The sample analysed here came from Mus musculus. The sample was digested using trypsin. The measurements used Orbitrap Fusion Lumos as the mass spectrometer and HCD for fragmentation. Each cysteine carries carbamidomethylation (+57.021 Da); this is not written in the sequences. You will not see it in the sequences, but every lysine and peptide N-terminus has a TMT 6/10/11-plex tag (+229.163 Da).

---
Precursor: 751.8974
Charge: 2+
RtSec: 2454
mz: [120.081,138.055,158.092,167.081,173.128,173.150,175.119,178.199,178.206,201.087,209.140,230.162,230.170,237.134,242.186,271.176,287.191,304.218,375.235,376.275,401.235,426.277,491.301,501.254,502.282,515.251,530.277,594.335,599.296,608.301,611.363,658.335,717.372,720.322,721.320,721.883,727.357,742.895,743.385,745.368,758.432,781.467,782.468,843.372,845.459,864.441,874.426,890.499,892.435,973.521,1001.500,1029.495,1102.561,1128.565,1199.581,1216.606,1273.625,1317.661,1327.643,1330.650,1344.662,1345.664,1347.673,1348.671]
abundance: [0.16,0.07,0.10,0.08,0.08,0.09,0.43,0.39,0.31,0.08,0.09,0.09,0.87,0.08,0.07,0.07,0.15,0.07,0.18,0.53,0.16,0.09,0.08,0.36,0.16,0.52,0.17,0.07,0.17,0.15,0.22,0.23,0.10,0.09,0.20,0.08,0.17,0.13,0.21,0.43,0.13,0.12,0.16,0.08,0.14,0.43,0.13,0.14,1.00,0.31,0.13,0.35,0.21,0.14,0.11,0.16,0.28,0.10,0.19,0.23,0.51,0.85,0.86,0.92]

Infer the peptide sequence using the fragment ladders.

The precursor at m/z 751.8974 with charge 2+ has a neutral mass of 1501.780 Da.

y series, C-terminal end first, starting from the mass of water plus a proton (19.018):
y1 175.119: +156.101 = R
y3 375.235: +200.116 = a gap consistent with L/I + S, or T + V
y5 611.363: +236.128 = a gap consistent with H + V
y6 758.432: +147.069 = F
y7 845.459: +87.027 = S
y8 973.521: +128.062 = Q
y9 1102.561: +129.040 = E
y10 1216.606: +114.045 = N
Mass difference, last y ion to MH+: 286.18 = G with the terminal +229.16

b ions: N-terminus first, starting mass one proton (1.007):
b1 287.191: +286.184 = G with the terminal +229.16
b2 401.235: +114.044 = N
b3 530.277: +129.042 = E
b4 658.335: +128.058 = Q
b5 745.368: +87.033 = S
b6 892.435: +147.067 = F
b7 1029.495: +137.060 = H
b8 1128.565: +99.070 = V
Delta (MH+ - H2O - last b): 356.21 = an unresolved gap

From these steps alone: GNEQSFHV{200.116}R.

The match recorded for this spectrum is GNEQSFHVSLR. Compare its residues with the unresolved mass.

SL accounts for the 200.116 gap (calc. 200.116).
Peptide mass: 1501.784 Da (calculated).

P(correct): 99%
Explained peaks:
* 120.081 = Imm-F
* 158.092 = y1-NH3
* 175.119 = y1
* 209.140 = internal-HV-CO
* 230.170 = tag ion
* 237.134 = internal-HV
* 271.176 = y2-NH3
* 287.191 = b1
* 375.235 = y3
* 401.235 = b2
* 502.282 = a3
* 515.251 = b7²⁺
* 530.277 = b3
* 594.335 = y5-NH3
* 599.296 = b9-H2O²⁺
* 608.301 = b9²⁺
* 611.363 = y5
* 658.335 = b4
* 717.372 = a5
* 727.357 = b5-H2O
* 742.895 = parent-H2O²⁺
* 743.385 = parent-NH3²⁺
* 745.368 = b5
* 758.432 = y6
* 845.459 = y7
* 864.441 = a6
* 874.426 = b6-H2O
* 892.435 = b6
* 973.521 = y8
* 1001.500 = a7
* 1029.495 = b7
* 1102.561 = y9
* 1128.565 = b8
* 1199.581 = y10-NH3
* 1216.606 = y10